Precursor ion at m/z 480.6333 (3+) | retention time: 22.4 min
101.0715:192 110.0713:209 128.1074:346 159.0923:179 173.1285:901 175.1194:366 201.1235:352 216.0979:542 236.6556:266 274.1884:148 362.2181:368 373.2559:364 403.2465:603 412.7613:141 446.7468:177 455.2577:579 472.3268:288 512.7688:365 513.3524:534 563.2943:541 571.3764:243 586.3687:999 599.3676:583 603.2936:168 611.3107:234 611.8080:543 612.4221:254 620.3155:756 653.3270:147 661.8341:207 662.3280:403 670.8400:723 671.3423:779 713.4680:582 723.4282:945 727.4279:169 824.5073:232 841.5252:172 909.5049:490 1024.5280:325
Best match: VRFPVQTVIRPK
Match confidence: very likely, 90%
Alternative assignments: none in contention
Chemical formula: C67H114N20O15
Precursor error: +0.6 ppm
Share of listed intensity explained: 22%
Bond coverage: 5 of 11
Protein match: sulfate adenylyltransferase (Celly_1971, F0RD92)
Species: Cellulophaga lytica
Observed mass: 1438.878 Da
Residues whose order the peaks leave open: V1-F3, P4-V5, I9-K12
Peak labels:
513.3524,y4
612.4221,y5
713.4680,y6
841.5252,y7
403.2465,b3
599.3676,b5
727.4279,b6
824.5073,y7-17
571.3764,a5
101.0715,imm. Q
Probable second peptide in the scan: VTNTDWHNVVVR (3+), giving y1 175.1194, b2 201.1235, y2 274.1884, y3 373.2559, y4 472.3268, y5 586.3687, y6 723.4282, y7 909.5049

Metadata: The study covers Cellulophaga lytica and Pseudosulfitobacter pseudonitzschiae. The sample: material: cells from agar colonies; medium: RMAR agar (1.2% agar). The protease here was trypsin. Fragment spectra were generated by HCD and measured on Orbitrap Exploris 480.